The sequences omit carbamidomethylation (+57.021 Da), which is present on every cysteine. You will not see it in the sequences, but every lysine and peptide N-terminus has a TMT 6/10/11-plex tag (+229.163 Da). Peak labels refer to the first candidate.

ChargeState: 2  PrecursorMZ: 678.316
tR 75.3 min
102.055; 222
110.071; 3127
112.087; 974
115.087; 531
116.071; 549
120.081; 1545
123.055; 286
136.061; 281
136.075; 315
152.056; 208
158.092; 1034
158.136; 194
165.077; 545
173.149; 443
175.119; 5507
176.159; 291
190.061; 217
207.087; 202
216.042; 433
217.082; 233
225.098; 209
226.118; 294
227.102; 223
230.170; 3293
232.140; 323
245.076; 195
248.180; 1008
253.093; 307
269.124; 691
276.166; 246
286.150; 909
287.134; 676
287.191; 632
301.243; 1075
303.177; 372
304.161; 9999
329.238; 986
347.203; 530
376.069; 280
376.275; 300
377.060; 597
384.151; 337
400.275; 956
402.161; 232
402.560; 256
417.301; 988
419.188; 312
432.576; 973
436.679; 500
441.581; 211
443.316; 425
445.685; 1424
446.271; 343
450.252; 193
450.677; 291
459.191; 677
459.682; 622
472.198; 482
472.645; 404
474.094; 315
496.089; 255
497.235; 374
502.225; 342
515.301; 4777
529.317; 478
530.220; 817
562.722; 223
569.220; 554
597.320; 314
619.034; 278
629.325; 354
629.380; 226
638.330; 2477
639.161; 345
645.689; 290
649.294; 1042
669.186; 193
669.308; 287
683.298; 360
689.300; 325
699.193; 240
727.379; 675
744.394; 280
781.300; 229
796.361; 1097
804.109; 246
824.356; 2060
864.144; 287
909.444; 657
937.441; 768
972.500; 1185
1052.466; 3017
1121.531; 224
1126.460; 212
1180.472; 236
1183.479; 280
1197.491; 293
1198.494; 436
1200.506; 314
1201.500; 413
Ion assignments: 175.12: y1+, 304.16: y2+, 419.19: y3+, 287.19: b1+, 530.22: b2+, 824.36: b4+, 937.44: b5+, 1052.47: b6+, 158.09: y1-NH3+, 286.15: y2-H2O+, 287.13: y2-NH3+, 402.16: y3-NH3+, 502.23: a2+, 649.29: a3+, 796.36: a4+, 909.44: a5+, 629.33: prec-H3PO4++, 669.31: prec-H2O++, 102.06: imm. E, 112.09: imm. R-NH3, 120.08: imm. F, 136.08: imm. Y, 216.04: imm. Y(ph), 230.17: tag ion
Match: GY[Phospho]FFLDER, secure
Formula: C58[13C]4H88N12[15N]O19P; Cleavages seen: 6 of 7; From protein: PDZ and LIM domain protein 4 (PDLIM4, P50479); Position in protein: 292-299; Measured neutral mass: 1354.617 Da

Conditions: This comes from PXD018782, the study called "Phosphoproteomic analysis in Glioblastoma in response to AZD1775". The sample was sourced from Homo sapiens. The study characterises how the WEE1 inhibitor AZD1775 changes tyrosine and motif-specific serine/threonine phosphorylation in glioblastoma patient-derived xenograft lines. Tumour tissue samples were TMT-labelled and multiplexed, then phosphopeptides were enriched and measured by LC-MS/MS, so each run holds several treatment conditions. Recorded for this sample: strain: patient-derived xenograft line GBM12; material: glioblastoma xenograft tumour tissue; health: glioblastoma; method: TMT10plex labelling. Digestion: trypsin. Method used for fragmentation: HCD.